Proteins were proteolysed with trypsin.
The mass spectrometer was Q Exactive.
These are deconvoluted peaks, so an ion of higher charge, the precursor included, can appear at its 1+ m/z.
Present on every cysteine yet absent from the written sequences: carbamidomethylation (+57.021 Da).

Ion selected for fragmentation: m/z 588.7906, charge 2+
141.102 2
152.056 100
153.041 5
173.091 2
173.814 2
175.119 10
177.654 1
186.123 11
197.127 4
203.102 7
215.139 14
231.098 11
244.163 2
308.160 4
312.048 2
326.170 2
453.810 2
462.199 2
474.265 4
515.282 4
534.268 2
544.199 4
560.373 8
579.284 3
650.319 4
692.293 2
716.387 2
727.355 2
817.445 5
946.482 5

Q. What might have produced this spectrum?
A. TEETLEALDR
How sure: 99%

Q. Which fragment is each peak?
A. 175.119 y(1)+, 474.265 y(4)+, 716.387 y(6)+, 817.445 y(7)+, 946.482 y(8)+, 231.098 b(2)+, 203.102 a(2)+

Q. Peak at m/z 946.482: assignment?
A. mz=946.482; ion=y(8)+; description=the last 8 residues (ETLEALDR), charge 1+

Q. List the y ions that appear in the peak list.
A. y1, y4, y6, y7 and y8.